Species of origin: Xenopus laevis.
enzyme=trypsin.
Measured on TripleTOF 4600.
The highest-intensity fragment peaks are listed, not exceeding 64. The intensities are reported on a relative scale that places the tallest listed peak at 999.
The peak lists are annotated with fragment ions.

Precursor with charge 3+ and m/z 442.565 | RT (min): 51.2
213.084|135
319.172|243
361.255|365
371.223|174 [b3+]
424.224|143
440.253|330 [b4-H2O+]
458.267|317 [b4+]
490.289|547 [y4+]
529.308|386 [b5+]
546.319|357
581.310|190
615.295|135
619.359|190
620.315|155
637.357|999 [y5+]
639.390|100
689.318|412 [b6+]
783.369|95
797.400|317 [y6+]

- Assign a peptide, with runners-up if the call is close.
  1. KIESAC[+57.0215]FETIK, probability 99%